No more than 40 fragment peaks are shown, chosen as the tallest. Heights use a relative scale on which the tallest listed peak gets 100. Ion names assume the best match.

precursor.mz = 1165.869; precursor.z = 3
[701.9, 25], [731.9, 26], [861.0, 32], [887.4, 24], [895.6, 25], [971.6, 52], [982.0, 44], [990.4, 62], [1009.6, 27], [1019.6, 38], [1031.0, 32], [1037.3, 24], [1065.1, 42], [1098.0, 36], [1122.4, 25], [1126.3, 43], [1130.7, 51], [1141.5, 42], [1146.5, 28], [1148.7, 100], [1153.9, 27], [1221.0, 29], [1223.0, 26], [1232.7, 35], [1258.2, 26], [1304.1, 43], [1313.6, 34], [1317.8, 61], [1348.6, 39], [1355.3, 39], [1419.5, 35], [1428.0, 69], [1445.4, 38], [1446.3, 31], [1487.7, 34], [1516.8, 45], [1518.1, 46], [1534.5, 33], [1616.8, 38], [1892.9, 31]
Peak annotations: 861.0: y16(2+), 990.4: y19(2+), 1122.4: b23-H2O(2+), 1126.3: y22(2+), 1304.1: b26-H2O(2+), 1348.6: y12, 1419.5: y13, 1445.4: b28(2+), 1516.8: b15, 1534.5: y14, 1892.9: y18
Best match: TIAENTNTGTELGTLSATDADANDTFTYTSSNAK
Confidence: 0.60
Also possible: none
Measured neutral mass: 3494.585 Da

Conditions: Organisms in this study: Bathymodiolus thermophilus and Bathymodiolus azoricus. The sample: material: gill tissue. Cleavage enzyme: trypsin. The fragment scans are low resolution (about ±0.5 m/z).